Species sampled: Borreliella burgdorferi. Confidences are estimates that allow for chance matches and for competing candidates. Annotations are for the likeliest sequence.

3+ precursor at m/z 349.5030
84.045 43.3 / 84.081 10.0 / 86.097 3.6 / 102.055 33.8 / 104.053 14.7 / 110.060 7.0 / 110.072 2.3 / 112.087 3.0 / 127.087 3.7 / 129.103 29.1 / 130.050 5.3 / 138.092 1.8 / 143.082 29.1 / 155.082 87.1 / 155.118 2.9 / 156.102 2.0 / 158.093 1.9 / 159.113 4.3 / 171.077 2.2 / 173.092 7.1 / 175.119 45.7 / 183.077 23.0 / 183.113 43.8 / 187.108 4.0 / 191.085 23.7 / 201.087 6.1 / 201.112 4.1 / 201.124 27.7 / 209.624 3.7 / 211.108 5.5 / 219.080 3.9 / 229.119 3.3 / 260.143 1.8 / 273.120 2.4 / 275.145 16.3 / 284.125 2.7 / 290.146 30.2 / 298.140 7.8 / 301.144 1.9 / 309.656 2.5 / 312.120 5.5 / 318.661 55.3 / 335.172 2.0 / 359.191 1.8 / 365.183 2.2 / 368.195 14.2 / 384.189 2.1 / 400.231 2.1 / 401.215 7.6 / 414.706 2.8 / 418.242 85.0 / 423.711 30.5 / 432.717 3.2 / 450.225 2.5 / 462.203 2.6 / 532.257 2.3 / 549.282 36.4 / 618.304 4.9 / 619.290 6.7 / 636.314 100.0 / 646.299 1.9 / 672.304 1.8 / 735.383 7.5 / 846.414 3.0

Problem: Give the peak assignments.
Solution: y1 +R (175.119) | y2 +D (290.146) | y3 +K (418.242) | y3++ (209.624) | y4 +M (549.282) | y4++ (275.145) | y5 +S (636.314) | y5++ (318.661) | y6 +V (735.383) | y6++ (368.195) | y7++ +E (432.717) | b2 +[Glu->pyro-Glu]-EA (183.077) | b3 +E (312.120) | y1-NH3 (158.093) | y2-NH3 (273.120) | y3-H2O (400.231) | y3-NH3 (401.215) | y3-NH3++ (201.112) | y4-NH3 (532.257) | y5-H2O (618.304) | y5-NH3 (619.290) | y5-H2O++ (309.656) | y6-H2O++ (359.191) | y7-H2O (846.414) | y7-H2O++ (423.711) | a1 (84.045) | a2 (155.082) | a3 (284.125) | int VS-CO (159.113) | int AE-CO (173.092) | int VS (187.108) | int SM-CO (191.085) | int AE (201.087) | int EV-CO (201.124) | int EV-H2O (211.108) | int SM (219.080) | int EV (229.119) | int MK (260.143) | int SMKD (462.203) | Imm-K-NH3 (84.081) | Imm-E (102.055) | Imm-M (104.053) | Imm-R-NH3 (112.087)

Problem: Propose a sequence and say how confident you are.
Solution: [Glu->pyro-Glu]-EAEVSMKDR
Conf.: 99%

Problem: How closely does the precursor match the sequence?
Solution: The theoretical m/z is 349.5027, which gives an error of +0.9 ppm.

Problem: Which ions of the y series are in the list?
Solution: y1, y2, y3, y4, y5, y6 and y7.